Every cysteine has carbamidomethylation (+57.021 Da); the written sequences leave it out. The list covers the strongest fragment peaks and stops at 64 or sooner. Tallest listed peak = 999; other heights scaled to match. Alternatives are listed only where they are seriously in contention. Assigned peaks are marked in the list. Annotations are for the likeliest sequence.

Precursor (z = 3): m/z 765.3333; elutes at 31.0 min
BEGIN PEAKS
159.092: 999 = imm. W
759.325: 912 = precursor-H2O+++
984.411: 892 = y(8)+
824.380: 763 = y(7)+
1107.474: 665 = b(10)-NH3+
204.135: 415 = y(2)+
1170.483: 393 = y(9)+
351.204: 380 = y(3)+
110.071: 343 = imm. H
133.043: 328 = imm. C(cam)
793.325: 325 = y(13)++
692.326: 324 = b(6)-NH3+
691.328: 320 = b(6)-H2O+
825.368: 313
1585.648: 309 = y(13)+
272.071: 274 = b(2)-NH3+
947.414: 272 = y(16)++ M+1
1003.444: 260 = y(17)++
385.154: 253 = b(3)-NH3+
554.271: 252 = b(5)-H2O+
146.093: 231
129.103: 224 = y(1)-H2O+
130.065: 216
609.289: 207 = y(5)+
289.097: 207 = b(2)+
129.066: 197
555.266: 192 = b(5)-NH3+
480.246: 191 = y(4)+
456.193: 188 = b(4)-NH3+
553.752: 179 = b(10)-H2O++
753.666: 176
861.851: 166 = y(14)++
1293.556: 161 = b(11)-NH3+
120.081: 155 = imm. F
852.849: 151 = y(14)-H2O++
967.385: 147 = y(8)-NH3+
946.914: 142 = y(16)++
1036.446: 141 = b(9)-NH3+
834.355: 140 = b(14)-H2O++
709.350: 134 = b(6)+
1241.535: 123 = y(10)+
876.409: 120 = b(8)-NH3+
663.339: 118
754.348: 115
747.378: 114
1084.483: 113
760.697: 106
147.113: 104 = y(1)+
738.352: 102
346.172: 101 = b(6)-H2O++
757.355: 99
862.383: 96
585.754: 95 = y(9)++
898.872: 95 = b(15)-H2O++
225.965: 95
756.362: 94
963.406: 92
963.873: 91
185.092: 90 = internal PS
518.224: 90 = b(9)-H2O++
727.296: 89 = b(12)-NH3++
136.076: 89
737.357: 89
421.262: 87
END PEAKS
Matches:
  QCLAVHPSCAWCSQEEFGK - 99%
Modifications: only the fixed ones
Mass error: +2.9 ppm
Share of listed intensity explained: 82%
Cleavages seen: 13 of 18
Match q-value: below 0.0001
Protein match: Integrin beta (itgb3a, A0A8D3BY88)
Taxon: Scophthalmus maximus
Precursor neutral mass: 2292.978 Da

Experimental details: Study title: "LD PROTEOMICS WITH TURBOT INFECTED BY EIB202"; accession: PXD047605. This sample is of Scophthalmus maximus origin. Sample details: material: liver lipid droplets; time: 48 hours post-injection; treatment: PBS injection (control). Digestion: trypsin. Setup: Q Exactive HF, HCD.